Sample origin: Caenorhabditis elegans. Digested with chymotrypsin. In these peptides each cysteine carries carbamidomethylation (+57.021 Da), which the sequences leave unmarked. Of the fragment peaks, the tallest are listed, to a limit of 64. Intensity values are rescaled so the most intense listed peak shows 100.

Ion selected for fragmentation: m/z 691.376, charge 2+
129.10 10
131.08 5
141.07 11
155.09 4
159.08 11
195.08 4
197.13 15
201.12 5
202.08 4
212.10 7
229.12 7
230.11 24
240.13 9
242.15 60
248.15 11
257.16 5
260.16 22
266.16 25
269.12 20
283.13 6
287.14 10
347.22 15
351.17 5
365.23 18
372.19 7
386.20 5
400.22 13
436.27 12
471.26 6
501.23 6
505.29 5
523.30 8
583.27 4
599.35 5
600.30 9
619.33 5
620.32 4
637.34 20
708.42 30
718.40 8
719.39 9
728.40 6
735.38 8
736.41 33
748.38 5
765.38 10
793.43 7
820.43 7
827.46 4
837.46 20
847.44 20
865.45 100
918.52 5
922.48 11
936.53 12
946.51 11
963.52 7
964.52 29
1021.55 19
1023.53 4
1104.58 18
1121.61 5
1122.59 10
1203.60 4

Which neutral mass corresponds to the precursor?
Applying (m/z − 1.00728) × 2 yields 1380.737 Da.

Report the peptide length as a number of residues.
13 amino acid residues.

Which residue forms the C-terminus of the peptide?
Leucine or isoleucine (L/I)

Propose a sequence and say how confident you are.
HKVASNVEVGTQL, very high

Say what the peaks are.
260.16 = y2; 266.16 = b2; 365.23 = b3; 436.27 = b4; 523.30 = b5; 637.34 = b6; 736.41 = b7; 865.45 = b8; 964.52 = b9; 1021.55 = b10; 1122.59 = b11; 242.15 = y2-H2O; 400.22 = y4-H2O; 248.15 = b2-H2O; 347.22 = b3-H2O; 505.29 = b5-H2O; 619.33 = b6-H2O; 620.32 = b6-NH3; 718.40 = b7-H2O; 719.39 = b7-NH3; 847.44 = b8-H2O; 946.51 = b9-H2O; 1104.58 = b11-H2O; 708.42 = a7; 837.46 = a8; 936.53 = a9; 131.08 = int. AS-CO; 141.07 = int. AS-H2O; 159.08 = int. AS; 201.12 = int. VE-CO; 202.08 = int. SN; 212.10 = int. TQ-H2O; 229.12 = int. VE; 230.11 = int. TQ; 269.12 = int. GTQ-H2O; 287.14 = int. GTQ; 372.19 = int. VASN; 386.20 = int. VGTQ

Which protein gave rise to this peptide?
Probable voltage-dependent anion-selective channel (vdac-1, Q21752), residues 196 to 208.

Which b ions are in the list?
b2, b3, b4, b5, b6, b7, b8, b9, b10 and b11.

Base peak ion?
The peak at m/z 865.45 is the ion b8, which here means the first 8 residues (HKVASNVE), charge 1+.